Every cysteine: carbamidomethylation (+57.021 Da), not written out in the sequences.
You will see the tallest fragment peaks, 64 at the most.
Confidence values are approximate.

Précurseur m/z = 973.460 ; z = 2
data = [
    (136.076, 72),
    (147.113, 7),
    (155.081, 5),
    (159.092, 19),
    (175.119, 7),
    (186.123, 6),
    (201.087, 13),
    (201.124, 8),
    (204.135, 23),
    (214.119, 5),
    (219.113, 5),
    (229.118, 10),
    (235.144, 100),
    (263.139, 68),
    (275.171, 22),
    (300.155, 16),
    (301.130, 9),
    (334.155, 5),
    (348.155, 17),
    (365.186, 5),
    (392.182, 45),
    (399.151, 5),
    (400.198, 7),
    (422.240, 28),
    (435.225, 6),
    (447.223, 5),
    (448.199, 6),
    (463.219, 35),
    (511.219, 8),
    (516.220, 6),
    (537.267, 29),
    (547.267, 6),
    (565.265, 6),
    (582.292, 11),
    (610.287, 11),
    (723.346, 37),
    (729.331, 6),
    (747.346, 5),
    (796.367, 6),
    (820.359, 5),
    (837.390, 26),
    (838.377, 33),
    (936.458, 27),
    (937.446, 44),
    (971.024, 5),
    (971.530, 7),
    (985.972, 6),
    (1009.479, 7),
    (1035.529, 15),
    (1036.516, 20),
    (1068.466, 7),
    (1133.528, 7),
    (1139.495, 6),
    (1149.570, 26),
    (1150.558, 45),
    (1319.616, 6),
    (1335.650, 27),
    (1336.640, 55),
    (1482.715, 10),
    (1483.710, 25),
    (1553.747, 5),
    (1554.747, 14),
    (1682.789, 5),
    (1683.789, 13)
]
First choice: YVEAFWNVVN(+0.98)WDFAGK (probable); YVEAFWN(+0.98)VVNWDFAGK (outside chance)
These differ only in where the modification sits.
Formula: C95H124N20O25 | Calculated monoisotopic mass: 1944.9046 Da | Backbone bonds with an ion: 14 of 15 | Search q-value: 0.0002 | Protein: Superoxide dismutase (sodA, Q0KE13) | Position in protein: 174-189 | Neutral mass: 1944.905 Da
Peak assignments for the first candidate:
mz,ion
235.144,a2
136.076,imm Y
263.139,b2
1336.640,y11
1150.558,y10
392.182,b3
937.446,y8
723.346,y6
463.219,b4
838.377,y7
537.267,y5
422.240,y4
1483.710,y12
204.135,y2
275.171,y3
1036.516,y9
159.092,imm W
348.155,int(EAF)
300.155,int(VEA)
1554.747,y13
1683.789,y14
201.087,int(EA)
582.292,a5
610.287,b5
229.118,int(VE)
301.130,int(WN)
201.124,int(VE-CO)
1133.528,y10-NH3
400.198,int(WNV)
147.113,y1
1009.479,b8
435.225,a4
448.199,int(FWN)
1319.616,y11-NH3
547.267,int(FWNV)
796.367,b6
186.123,y2-H2O
334.155,int(FW)
214.119,int(NV)
447.223,int(VEAF)
820.359,y7-H2O
219.113,int(AF)

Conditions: The sample was prepared from Cupriavidus necator H16. Recorded for this sample: strain: H16 (DSM 428); genome: GCA_000009285.2; material: whole cells; setting: chemostat steady state; medium: minimal medium, ammonium limitation (fructose carbon source); dilution rate: 0.20 per hour. For digestion, trypsin was used. Run on Q Exactive HF, fragmented with HCD.